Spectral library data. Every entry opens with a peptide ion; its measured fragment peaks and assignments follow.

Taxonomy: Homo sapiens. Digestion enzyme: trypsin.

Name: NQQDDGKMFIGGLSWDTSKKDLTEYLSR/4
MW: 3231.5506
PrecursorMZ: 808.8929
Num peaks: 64
225.099 6 b2-H2O
226.082 34 b2-NH3
233.165 10 internal FI-CO
243.108 56 b2
253.130 7
261.159 6 internal FI
262.119 8
262.150 6 y2
274.117 5 internal SW
279.116 7 internal MF
280.111 7
283.143 5
302.351 7
308.106 6
337.116 5
365.127 11
371.167 11 b3
375.235 8 y3
381.191 9
518.729 6
538.297 17 y4
601.224 7 b5
610.306 7 y15+++
658.243 6 b6
667.334 12 y5
682.281 5
686.351 8
687.019 5
720.887 17 y12++
768.379 11 y6
776.629 6
778.407 18 y13++
786.333 8 b7
791.384 5
800.630 6
822.340 6
871.442 21 y14++
878.455 7
881.469 13 y7
885.457 6
914.953 39 y15++
917.377 17 b8
935.441 5
954.806 10 y25+++
971.480 8 y16++
972.000 6
992.151 28
996.498 21 y8
997.498 29 y26+++
1000.006 29 y17++
1020.503 8
1028.520 100 y18++
1043.835 9
1046.464 6 b19-NH3++
1047.422 9 b9-NH3
1064.434 16 b9
1065.454 11
1085.063 26 y19++
1124.596 22 y9
1126.619 7
1158.587 15 y20++
1160.087 8
1224.105 17 y21++
1441.792 7
Conf.: 99%

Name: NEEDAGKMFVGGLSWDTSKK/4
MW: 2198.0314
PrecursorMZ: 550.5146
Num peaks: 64
159.077 9 internal DA-CO
159.091 43 Imm-W
167.056 10
169.133 15
175.119 21
177.102 23
181.061 10
185.055 11
186.124 16 internal GK
187.071 8 internal DA
197.130 9
199.072 27 internal DT-H2O
201.123 14 internal LS
210.025 18
215.139 11
216.098 31 a2
217.082 11 internal DT
219.149 14
221.085 20
225.043 24
226.083 16 b2-H2O
227.065 11 b2-NH3
228.134 10 internal GGL
239.095 100
241.082 7
242.187 8
244.094 24 b2
246.123 10 internal SW-CO
251.122 9 internal MF-CO
274.119 12 internal SW
275.208 8 y2
279.117 11 internal MF
280.112 16
288.083 8
295.102 26
299.062 16
308.106 15
313.111 8
315.166 9 internal GGLS
339.082 10
362.239 12 y3
369.122 28
373.133 7 b3
421.188 8
426.217 16 y7++
463.286 28 y4
539.780 35 y10++
552.313 8
558.335 12
560.302 7 y5-H2O
578.313 56 y5
589.308 12 y11++
603.320 7
663.349 7
705.338 7
717.848 9
742.632 8
761.326 10
764.397 32 y6
851.424 69 y7
876.370 9
964.477 7
1021.531 8 y9
1078.543 34 y10
Conf.: 99%

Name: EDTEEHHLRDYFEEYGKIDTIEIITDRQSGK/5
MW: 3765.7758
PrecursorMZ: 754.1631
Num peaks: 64
276.134 4
288.166 8 y5++
452.744 5 y8++
459.211 3 internal DTIE
509.289 6 y9++
572.987 3 y15+++
573.813 5 y10++
574.253 3 b9++
575.329 3 y5
631.769 3 b10++
646.346 7 y17+++
680.873 6 y12++
690.354 6 y6
702.147 5
705.345 5 y29^5
705.547 11 y29^5 iso1
705.746 10 y29^5 iso2
705.941 8 y29^5 iso3
713.431 5
723.115 4
723.374 7
738.387 21 y13++
738.879 11
750.559 47 precursor-H2O^5
750.760 100 precursor-NH3^5
750.960 100 precursor-NH3^5 iso1
751.160 74 precursor-NH3^5 iso2
765.012 3
773.389 3 y7-H2O
774.374 4 y7-NH3
791.401 22 y7
794.932 16 y14++
820.908 3
823.910 4
824.159 5
824.407 6
824.667 6
842.852 3 b13-NH3++
851.365 5 b13++
851.884 5
852.173 3
856.417 5
856.671 3
862.723 3
868.410 3
871.445 9
874.399 3 b21+++
881.434 5
881.696 13
881.935 15
882.181 12
887.474 7 y16++
904.492 11 y8
906.877 10 b14-H2O++
911.742 7
915.878 9 b14++
920.967 8
988.401 5 b15-H2O++
994.504 5
1016.914 5 b16-H2O++
1025.923 6 b16++
1030.022 4
1090.473 3
1146.603 4 y10
Conf.: 99%

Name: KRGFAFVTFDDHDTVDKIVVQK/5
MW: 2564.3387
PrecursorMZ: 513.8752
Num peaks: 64
185.164 17 internal IV-CO
191.117 11
201.123 15 internal VT
213.159 12 internal IV
217.137 24
219.149 29
221.128 70 internal TF-CO
226.119 36
228.134 21 internal VQ
240.134 14
244.129 19 internal DK
249.124 17 internal TF
253.093 13 internal DH
257.160 24 y2-H2O
258.143 38 y2-NH3
266.671 41
275.171 33 y2
331.693 15
340.206 100
354.203 44 b6++
357.748 9 y6++
374.240 57 y3
389.740 71
390.737 9
403.738 25 b7++
413.223 11
457.733 10
466.254 12 y12+++
472.268 11 b4-NH3
473.309 87 y4
489.293 13 b4
506.258 12
532.335 15 a5
543.304 35 b5-NH3
553.617 26 y14+++
560.329 35 b5
581.301 11
586.392 35 y5
587.298 38 y15+++
620.325 11 y16+++
630.300 9
659.398 17
679.408 18 a6
679.837 10
683.252 11
690.372 34 b6-NH3
698.869 10 y12++
707.400 63 b6
731.262 17
756.388 39 y13++
778.476 12 a7
781.427 15
806.469 21 b7
808.440 9
819.387 11 b14++
829.524 13
829.922 24 y14++
830.438 16
868.921 9 b15++
880.446 22 y15++
926.437 20 b16++
931.378 10
945.356 10
1046.403 22
Conf.: 99%

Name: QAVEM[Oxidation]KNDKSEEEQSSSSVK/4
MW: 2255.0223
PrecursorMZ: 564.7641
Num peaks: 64
155.081 15
160.043 29
171.077 8
172.108 10 a2
175.119 37
182.091 7 b2-H2O
183.077 9 b2-NH3
189.088 6 internal SE-CO
199.072 12 internal SE-H2O
200.102 7 b2
210.025 16
213.087 6
216.423 33
217.082 8 internal SE
229.118 8 internal VE
234.022 7
237.133 6
239.107 18
240.098 7
241.082 16
246.181 10 y2
251.052 17
252.035 23
254.150 11
269.063 18
282.144 7 b3-NH3
301.130 6
307.010 6
333.216 9 y3
352.681 8 y7-H2O++
372.124 7
410.204 13 b4-H2O
411.190 7 b4-NH3
412.185 6
420.250 22 y4
468.893 14
482.254 10
483.938 7
500.284 6
507.278 45 y5
517.771 9
546.281 10
556.005 7
556.281 16
557.246 9 b5-H2O
583.296 8
594.309 100 y6
630.287 13 b11-NH3++
662.811 7 y12++
694.811 8 b12-NH3++
703.325 20 b12++
705.340 26 y7-NH3
711.840 88
722.365 20 y7
758.829 9 b13-H2O++
767.837 8 b13++
768.344 11 y14-H2O++
774.417 6
851.408 12 y8
915.385 7 b8-NH3
932.408 7 b8
954.479 21
1107.465 6
1196.537 6 y11
Conf.: 99%